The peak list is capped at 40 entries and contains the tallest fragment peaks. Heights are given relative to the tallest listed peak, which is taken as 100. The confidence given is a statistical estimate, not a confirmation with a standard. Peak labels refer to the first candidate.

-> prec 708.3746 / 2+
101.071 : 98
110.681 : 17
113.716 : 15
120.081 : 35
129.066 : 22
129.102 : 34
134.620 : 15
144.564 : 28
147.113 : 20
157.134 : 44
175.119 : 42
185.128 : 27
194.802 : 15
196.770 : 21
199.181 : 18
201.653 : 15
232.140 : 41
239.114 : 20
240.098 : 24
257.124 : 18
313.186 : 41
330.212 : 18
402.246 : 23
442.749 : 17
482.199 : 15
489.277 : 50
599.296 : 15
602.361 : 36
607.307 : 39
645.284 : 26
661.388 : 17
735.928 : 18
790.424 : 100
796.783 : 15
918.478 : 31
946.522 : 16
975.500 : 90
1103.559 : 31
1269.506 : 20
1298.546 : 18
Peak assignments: y(1) +R 175.12, y(2) +G 232.14, y(4) +GI 402.25, y(5) +S 489.28, y(6) +L 602.36, y(8) +GM 790.42, y(9) +Q 918.48, y(10) +G 975.50, y(11) +Q 1103.56, b(2) +AL 185.13, b(3) +Q 313.19, y(12)-H2O²⁺ 607.31, a(2) 157.13, QQ internal 257.12, imm. Q 101.07
Shortlist:
  ALQQGQGMLSGIGR (firm)
Monoisotopic mass: 1414.7351 Da; Precursor mass error: -0.3 ppm; Cleavages seen: 10 of 13; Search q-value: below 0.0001; From protein: Nuclear pore complex protein Nup133 (nup133, A0A8C4HK39); Observed mass: 1414.735 Da; Stretches of unproven order: A1-L2, G7-M8, G11-I12

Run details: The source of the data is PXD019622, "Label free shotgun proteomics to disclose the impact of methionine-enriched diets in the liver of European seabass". Sample source (organism): Dicentrarchus labrax. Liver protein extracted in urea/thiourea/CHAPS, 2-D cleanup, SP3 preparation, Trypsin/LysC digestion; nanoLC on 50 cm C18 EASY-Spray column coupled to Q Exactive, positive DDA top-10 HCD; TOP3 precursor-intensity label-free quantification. The sample: material: liver; time: 85 days of feeding. Proteins were proteolysed with trypsin. The data come from Q Exactive.